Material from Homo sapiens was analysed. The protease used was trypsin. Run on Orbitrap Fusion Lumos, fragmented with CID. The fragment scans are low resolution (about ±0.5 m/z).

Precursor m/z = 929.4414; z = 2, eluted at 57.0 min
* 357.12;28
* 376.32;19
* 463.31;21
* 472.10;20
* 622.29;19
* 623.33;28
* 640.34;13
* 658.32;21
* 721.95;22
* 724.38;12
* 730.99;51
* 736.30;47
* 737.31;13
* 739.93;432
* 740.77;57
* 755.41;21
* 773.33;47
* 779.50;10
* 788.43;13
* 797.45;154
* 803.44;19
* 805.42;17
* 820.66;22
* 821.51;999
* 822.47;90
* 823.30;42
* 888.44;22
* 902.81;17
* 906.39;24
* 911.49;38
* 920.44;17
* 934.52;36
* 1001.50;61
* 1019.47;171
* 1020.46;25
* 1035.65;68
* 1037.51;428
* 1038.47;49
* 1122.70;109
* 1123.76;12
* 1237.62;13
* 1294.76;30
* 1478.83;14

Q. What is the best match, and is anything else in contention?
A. TYDPSGDSTLPTC(cam)SK(tmt)
Estimated confidence: firm
Could also be: none in contention

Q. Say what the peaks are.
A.
  376.32 y1+
  463.31 y2+
  623.33 y3+
  730.99 y12-H2O++
  736.30 b7+
  737.31 b7+ 13C
  739.93 y12++
  797.45 y13++
  821.51 y5+
  822.47 y5+ 13C
  906.39 b9-H2O+
  934.52 y6+
  1019.47 b10-H2O+
  1020.46 b10-H2O+ 13C
  1035.65 y7+
  1037.51 b10+
  1038.47 b10+ 13C
  1122.70 y8+
  1123.76 y8+ 13C
  1294.76 y10+

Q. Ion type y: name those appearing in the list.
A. y1, y2, y3, y5, y6, y7, y8, y10, y12 and y13.

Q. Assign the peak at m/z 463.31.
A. At m/z 463.31 the ion is y2+, which denotes the last 2 residues (SK), charge 1+.

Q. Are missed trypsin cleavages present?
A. No missed sites.